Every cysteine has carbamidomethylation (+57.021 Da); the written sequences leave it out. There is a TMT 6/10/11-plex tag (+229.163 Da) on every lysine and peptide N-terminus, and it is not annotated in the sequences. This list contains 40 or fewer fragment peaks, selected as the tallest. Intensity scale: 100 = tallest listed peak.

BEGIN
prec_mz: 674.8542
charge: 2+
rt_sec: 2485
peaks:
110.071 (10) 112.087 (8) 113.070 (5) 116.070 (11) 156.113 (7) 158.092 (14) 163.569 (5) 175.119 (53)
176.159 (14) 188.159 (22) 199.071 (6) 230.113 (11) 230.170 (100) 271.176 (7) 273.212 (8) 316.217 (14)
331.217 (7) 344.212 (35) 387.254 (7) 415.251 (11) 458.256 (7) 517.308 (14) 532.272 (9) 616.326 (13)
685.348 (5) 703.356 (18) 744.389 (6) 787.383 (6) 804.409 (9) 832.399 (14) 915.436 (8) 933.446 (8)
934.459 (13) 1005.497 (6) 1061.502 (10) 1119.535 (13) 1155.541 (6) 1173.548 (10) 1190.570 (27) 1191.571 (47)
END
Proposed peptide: NAGSGSETQLR [99%]
Modifications: only the fixed ones | Chemical formula: C51[13C]4H94N17[15N]O21 | Calculated monoisotopic mass: 1347.6945 Da | Matched intensity: 63% | Bonds covered: 8 of 10 | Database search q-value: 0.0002 | Taxon: Homo sapiens | Observed mass: 1347.694 Da
Fragment annotation: tag ion 230.170 | y1 175.119 | b1 344.212 | b6 703.356 | b7 832.399 | y4 517.308 | y1-NH3 158.092 | a1 316.217 | b5 616.326 | y9 934.459 | b2 415.251 | int(TQ) 230.113 | b9 1061.502 | a7 804.409 | b8 933.446 | b8-H2O 915.436 | immonium R-NH3 112.087 | y2-NH3 271.176 | a2 387.254 | y10 1005.497 | b6-H2O 685.348

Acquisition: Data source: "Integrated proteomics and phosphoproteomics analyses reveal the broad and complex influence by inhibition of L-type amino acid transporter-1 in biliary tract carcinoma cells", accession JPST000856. Sample source (organism): Homo sapiens. enzyme=trypsin. The measurements were made on Q Exactive.